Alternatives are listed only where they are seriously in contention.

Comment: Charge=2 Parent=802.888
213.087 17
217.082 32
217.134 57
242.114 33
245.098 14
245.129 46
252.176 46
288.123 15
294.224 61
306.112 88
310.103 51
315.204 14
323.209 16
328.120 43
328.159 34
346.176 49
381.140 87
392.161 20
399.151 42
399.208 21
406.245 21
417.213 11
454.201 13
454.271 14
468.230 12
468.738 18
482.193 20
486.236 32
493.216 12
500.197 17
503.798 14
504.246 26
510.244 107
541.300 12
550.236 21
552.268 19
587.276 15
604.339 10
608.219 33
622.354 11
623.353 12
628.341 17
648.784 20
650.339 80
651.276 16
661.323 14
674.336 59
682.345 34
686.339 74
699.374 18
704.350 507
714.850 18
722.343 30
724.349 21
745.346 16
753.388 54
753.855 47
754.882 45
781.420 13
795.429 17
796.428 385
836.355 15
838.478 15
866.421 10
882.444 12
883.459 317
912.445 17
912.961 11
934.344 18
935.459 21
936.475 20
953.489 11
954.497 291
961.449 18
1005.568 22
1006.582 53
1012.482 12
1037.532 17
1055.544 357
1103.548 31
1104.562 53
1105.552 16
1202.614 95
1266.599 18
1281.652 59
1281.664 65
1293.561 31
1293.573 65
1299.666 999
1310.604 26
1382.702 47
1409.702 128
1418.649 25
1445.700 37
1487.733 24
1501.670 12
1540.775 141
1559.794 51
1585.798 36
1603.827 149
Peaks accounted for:
internal-PF-CO: 217.134
b3-CH4SO: 242.114
internal-M(ox)P: 245.098
internal-PF: 245.129
y2: 252.176
b3: 306.112
internal-PFT: 346.176
internal-M(ox)PF: 392.161
internal-PFTA: 417.213
y4: 454.271
b5-CH4SO: 486.236
internal-M(ox)PFT: 493.216
internal-PFTAS: 504.246
y5: 541.300
b5: 550.236
y6: 628.341
y13^2: 650.339
b6: 651.276
y7-NH3: 682.345
y7: 699.374
y14-H2O^2: 714.850
y8: 796.428
y9-NH3: 866.421
y9: 883.459
y10-H2O: 936.475
y10: 954.497
y11-H2O: 1037.532
y11: 1055.544
y12: 1202.614
y13-H2O: 1281.652
y13: 1299.666
y14-CH4SO: 1382.702
Possible identities:
  SAM(ox)PFTASPASSTTAR(+6) - 99%
Chemical formula: C60[13C]6H107N19O25S
Calculated mass: 1603.7608 Da
Cleavages seen: 11 of 15
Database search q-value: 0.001
Protein's organism: Homo sapiens
Measured neutral mass: 1603.761 Da
Residues whose order the peaks leave open: S1-M3, A15-R16

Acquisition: organism=Homo sapiens. The protein sample was treated with trypsin for digestion. Spectra were acquired on Q Exactive HF-X. Processing: isotope clusters collapsed and converted to charge 1; other peaks left as measured.